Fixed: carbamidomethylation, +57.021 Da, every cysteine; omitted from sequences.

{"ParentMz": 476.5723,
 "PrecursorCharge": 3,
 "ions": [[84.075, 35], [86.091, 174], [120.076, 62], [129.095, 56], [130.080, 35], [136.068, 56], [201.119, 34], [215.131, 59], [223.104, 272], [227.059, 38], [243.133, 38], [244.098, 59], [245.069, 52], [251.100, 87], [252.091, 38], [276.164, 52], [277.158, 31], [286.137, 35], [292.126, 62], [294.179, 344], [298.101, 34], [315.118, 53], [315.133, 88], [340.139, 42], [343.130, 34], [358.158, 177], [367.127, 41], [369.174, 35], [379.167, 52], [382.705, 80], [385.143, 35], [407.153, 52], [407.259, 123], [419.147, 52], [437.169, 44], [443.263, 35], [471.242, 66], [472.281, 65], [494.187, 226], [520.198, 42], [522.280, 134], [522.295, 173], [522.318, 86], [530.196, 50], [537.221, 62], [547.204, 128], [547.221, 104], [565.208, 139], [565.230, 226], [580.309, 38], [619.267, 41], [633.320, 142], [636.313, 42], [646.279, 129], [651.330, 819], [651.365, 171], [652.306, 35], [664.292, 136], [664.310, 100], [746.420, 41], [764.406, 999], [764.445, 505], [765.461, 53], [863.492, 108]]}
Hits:
1. SYQDAVLEDIFK | 0.99
Modified residues: none; Monoisotopic mass: 1426.6980 Da; Precursor error: -2.1 ppm; Intensity explained: 64%; Organism: Homo sapiens; Residues whose order the peaks leave open: S1-Y2, F11-K12
Identified fragments: a2+ 223.104; internal LE 243.133; b2+ 251.100; y2-H2O+ 276.164; y2-NH3+ 277.158; internal DAV 286.137; internal YQ 292.126; y2+ 294.179; internal QDA 315.133; internal LED 358.158; b3+ 379.167; y6++ 382.705; internal YQD 407.153; y3+ 407.259; internal LEDI 471.242; b4+ 494.187; y4+ 522.295; a5+ 537.221; b5-H2O+ 547.221; b5+ 565.230; y10-H2O++ 580.309; y5-H2O+ 633.320; b6-H2O+ 646.279; y5+ 651.330; b6+ 664.292; y6-H2O+ 746.420; y6+ 764.406; y7+ 863.492

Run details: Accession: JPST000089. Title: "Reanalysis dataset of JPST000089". Sample: Homo sapiens. The sample: strain: TIG-120; material: dermal fibroblast cells. Digestion protease: trypsin. Measured on TripleTOF 5600.